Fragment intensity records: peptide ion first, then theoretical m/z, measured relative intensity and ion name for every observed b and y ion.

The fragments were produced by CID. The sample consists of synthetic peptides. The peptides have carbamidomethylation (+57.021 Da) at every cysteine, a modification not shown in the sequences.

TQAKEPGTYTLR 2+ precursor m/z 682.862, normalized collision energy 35
230.114(7) b2, 301.151(9) b3, 389.251(2) y3, 429.246(6) b4, 532.790(6) y9²⁺, 552.314(3) y4,
558.288(37) b5, 568.309(18) y10²⁺, 632.338(2) y11²⁺, 653.362(2) y5, 655.341(2) b6, 710.383(2) y6,
807.436(100) y7, 936.479(40) y8, 1064.573(11) y9, 1135.611(16) y10, 1190.605(2) b11

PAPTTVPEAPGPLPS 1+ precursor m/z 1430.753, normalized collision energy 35
567.314(42) y6, 638.351(13) y7, 664.366(2) b7, 793.409(2) b8, 864.446(100) y9, 961.499(2) b10,
963.515(4) y10, 1018.520(3) b11, 1064.562(2) y11, 1228.657(25) b13, 1262.663(23) y13, 1325.710(4) b14

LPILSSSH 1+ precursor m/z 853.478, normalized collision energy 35
324.228(39) b3, 330.141(18) y3, 417.173(61) y4, 437.312(20) b4, 524.344(36) b5, 530.257(100) y5,
611.376(15) b6, 643.341(51) y6, 698.408(47) b7, 740.394(42) y7

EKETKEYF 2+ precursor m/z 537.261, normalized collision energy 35
166.086(70) y1, 329.150(30) y2, 387.187(20) b3, 454.722(50) b7²⁺, 472.740(70) y7²⁺, 488.235(10) b4,
586.287(20) y4, 616.330(10) b5, 687.335(50) y5, 745.373(10) b6, 816.377(100) y6, 908.436(30) b7

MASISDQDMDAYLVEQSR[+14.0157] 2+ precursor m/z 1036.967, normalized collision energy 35
403.201(5) b4, 404.225(14) y3, 490.233(4) b5, 533.268(95) y4, 605.260(12) b6, 613.298(2) y10²⁺,
632.336(73) y5, 733.319(10) b7, 734.840(2) y12²⁺, 745.420(100) y6, 792.354(2) y13²⁺, 835.870(7) y14²⁺,
848.345(19) b8, 892.412(16) y15²⁺, 908.484(78) y7, 935.928(20) y16²⁺, 971.447(32) y17²⁺, 979.521(68) y8,
1094.548(81) y9, 1165.450(11) b11, 1225.588(43) y10, 1328.513(19) b12, 1340.615(56) y11, 1441.597(17) b13,
1468.674(26) y12, 1540.666(37) b14, 1583.701(32) y13, 1669.708(10) b15, 1670.733(52) y14, 1783.817(1) y15,
1797.767(5) b16, 1884.799(3) b17

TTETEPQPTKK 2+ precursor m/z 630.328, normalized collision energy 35
203.103(10) b2, 275.208(10) y2, 332.145(10) b3, 414.235(10) y7²⁺, 464.759(10) y8²⁺, 473.308(25) y4,
529.280(30) y9²⁺, 557.275(25) b10²⁺, 562.235(15) b5, 579.804(10) y10²⁺, 698.420(100) y6, 787.347(15) b7,
827.462(15) y7, 928.510(30) y8, 985.447(10) b9, 1057.552(20) y9, 1113.542(10) b10

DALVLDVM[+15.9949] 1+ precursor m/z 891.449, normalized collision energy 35
265.122(2) y2, 300.155(4) b3, 380.149(3) y3, 399.224(10) b4, 493.233(18) y4, 512.308(14) b5,
592.301(11) y5, 627.335(26) b6, 705.385(6) y6, 726.403(100) b7, 776.422(2) y7

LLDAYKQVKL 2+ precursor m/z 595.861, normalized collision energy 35
227.175(13) b2, 260.197(18) y2, 342.202(19) b3, 359.265(4) y3, 389.745(2) y6²⁺, 413.239(7) b4,
416.732(1) b7²⁺, 425.263(7) y7²⁺, 466.266(2) b8²⁺, 482.777(60) y8²⁺, 487.324(7) y4, 530.313(27) b9²⁺,
539.319(100) y9²⁺, 576.303(8) b5, 615.419(18) y5, 704.398(4) b6, 778.482(23) y6, 832.456(11) b7,
849.519(16) y7, 931.525(81) b8, 964.546(49) y8, 1059.620(3) b9, 1077.630(2) y9

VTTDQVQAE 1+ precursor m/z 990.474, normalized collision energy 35
347.156(2) y3, 417.198(1) b4, 446.225(6) y4, 545.257(12) b5, 574.283(4) y5, 644.325(47) b6,
689.310(3) y6, 772.384(58) b7, 790.358(13) y7, 843.421(100) b8, 891.405(1) y8

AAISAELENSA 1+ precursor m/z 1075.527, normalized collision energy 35
533.257(3) y5, 543.277(6) b6, 656.361(14) b7, 662.299(4) y6, 733.336(3) y7, 785.404(27) b8,
820.368(5) y8, 899.447(23) b9, 933.452(7) y9, 986.479(100) b10, 1004.490(4) y10

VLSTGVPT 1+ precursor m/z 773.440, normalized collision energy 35
316.187(55) y3, 373.208(34) y4, 401.239(1) b4, 458.261(17) b5, 474.256(77) y5, 557.329(8) b6,
561.288(100) y6, 674.372(15) y7

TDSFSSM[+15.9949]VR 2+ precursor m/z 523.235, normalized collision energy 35
175.119(7) y1, 217.082(35) b2, 274.187(15) y2, 304.114(15) b3, 415.197(22) y7²⁺, 421.223(11) y3,
451.182(13) b4, 472.711(2) y8²⁺, 508.255(37) y4, 538.214(7) b5, 595.287(100) y5, 625.246(4) b6,
742.355(39) y6, 772.282(7) b7, 829.387(96) y7, 871.350(9) b8

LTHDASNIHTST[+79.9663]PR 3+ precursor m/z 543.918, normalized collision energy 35
175.119(4) y1, 215.139(8) b2, 272.172(35) y2, 352.198(12) b3, 389.666(23) y6²⁺, 446.208(12) y7²⁺,
467.225(100) b4, 495.244(42) b9²⁺, 503.229(12) y8²⁺, 538.262(15) b5, 582.264(23) y10²⁺, 639.777(69) y11²⁺,
641.265(15) y5, 679.790(12) b12²⁺, 708.307(54) y12²⁺, 739.337(8) b7, 758.831(8) y13²⁺, 778.324(12) y6,
852.421(12) b8